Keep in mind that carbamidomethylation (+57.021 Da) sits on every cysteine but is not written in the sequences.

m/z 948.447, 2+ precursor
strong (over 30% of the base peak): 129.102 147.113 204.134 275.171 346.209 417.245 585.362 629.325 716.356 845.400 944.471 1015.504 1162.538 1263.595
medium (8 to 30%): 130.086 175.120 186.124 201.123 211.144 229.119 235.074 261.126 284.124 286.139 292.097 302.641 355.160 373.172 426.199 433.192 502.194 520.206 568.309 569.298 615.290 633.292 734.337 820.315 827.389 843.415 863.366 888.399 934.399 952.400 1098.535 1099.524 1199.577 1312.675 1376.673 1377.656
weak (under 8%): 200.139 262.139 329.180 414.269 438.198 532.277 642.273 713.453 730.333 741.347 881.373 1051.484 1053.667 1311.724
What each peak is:
147.113: y1 +K
204.134: y2 +G
275.171: y3 +A
346.209: y4 +A
417.245: y5 +A
532.277: y6 +D
629.325: y7 +P
716.356: y8 +S
845.400: y9 +E
944.471: y10 +V
1015.504: y11 +A
1162.538: y12 +M[+15.9949]
1263.595: y13 +T
1376.673: y14 +L
229.119: b2 +DL
286.139: b3 +G
373.172: b4 +S
520.206: b5 +M[+15.9949]
633.292: b6 +L
734.337: b7 +T
881.373: b8 +M[+15.9949]
1051.484: b10 +AV
129.102: y1-H2O
130.086: y1-NH3
186.124: y2-H2O
329.180: y4-NH3
827.389: y9-H2O
1098.535: y12-CH4SO
1312.675: y14-CH4SO
355.160: b4-H2O
502.194: b5-H2O
863.366: b8-H2O
934.399: b9-H2O
201.123: a2
235.074: int. SM[+15.9949]
261.126: int. M[+15.9949]L
284.124: int. PDA
292.097: int. GSM[+15.9949]
426.199: int. PDAAA
Best candidate: DLGSM[+15.9949]LTM[+15.9949]AVESPDAAAGK
Assignment confidence: 0.99
Modifications: oxidation on M5 and oxidation on M8 | Chemical formula: C77H130N20O31S2 | Share of listed intensity explained: 80% | Cleavages seen: 17 of 18 | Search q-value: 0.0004 | Protein's organism: Brachypodium distachyon | Residues whose order the peaks leave open: D1-L2
Probably co-isolated: AKESAQDILNLKPLIDK (2+), giving b2 200.139, y2 262.139, y5 585.362, y6 713.453, b7 730.333, b8 843.415, y9 1053.667, b12 1311.724

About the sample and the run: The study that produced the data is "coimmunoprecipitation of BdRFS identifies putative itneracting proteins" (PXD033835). The sample is from Brachypodium distachyon. The sample: material: leaf; health: healthy; extract: co-immunoprecipitation eluate, in-gel trypsin digest. The proteins had been digested by trypsin. How were the spectra acquired? On Q Exactive HF, using HCD.